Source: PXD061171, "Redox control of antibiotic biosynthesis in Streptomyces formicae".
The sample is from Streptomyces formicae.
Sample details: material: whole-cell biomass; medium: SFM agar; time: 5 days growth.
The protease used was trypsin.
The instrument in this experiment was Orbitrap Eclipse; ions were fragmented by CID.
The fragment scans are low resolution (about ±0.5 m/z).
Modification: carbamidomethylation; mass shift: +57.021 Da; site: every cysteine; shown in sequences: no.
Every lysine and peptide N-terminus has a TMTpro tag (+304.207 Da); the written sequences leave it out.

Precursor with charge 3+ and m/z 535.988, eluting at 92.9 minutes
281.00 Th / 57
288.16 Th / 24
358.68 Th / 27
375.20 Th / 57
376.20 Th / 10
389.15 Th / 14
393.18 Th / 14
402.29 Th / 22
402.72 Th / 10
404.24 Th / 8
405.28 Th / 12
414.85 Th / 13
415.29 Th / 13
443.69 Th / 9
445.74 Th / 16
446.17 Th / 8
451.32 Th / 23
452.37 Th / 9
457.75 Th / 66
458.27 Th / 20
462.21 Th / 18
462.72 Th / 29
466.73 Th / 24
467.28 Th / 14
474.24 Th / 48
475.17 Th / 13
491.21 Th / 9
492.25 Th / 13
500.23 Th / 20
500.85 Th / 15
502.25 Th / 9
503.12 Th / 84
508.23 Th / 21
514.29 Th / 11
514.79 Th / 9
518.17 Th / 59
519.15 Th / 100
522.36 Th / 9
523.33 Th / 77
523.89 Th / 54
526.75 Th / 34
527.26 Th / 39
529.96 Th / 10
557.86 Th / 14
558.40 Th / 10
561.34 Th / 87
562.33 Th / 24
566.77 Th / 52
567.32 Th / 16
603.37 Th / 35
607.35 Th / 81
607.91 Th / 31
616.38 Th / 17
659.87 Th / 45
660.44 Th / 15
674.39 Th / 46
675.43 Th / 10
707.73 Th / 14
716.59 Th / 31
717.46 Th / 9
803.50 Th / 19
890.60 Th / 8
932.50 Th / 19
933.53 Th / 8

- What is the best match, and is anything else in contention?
  #1 LGGALSELSVSLR 0.99

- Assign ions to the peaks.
  561.34 y(5), 607.35 b(10)-18^2+, 523.33 b(8)^2+, 457.75 b(7)-18^2+, 375.20 y(3), 474.24 y(4), 674.39 y(6), 659.87 b(11)^2+, 603.37 b(4), 716.59 b(12)^2+, 466.73 b(7)^2+, 562.33 y(5) iso1, 288.16 y(2), 402.29 y(7)^2+ or b(6)^2+, 803.50 b(6) or y(7), 932.50 b(7), 616.38 b(10)^2+, 567.32 b(9)^2+, 445.74 y(8)^2+, 393.18 b(6)-18^2+ or y(7)-18^2+, 475.17 y(4) iso1, 514.29 b(3)-18 or b(8)-18^2+, 675.43 y(6) iso1, 376.20 y(3) iso1, 502.25 y(9)^2+, 890.60 y(8), 933.53 b(7) iso1

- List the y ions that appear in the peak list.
  y2, y3, y4, y5, y6, y8 and y9.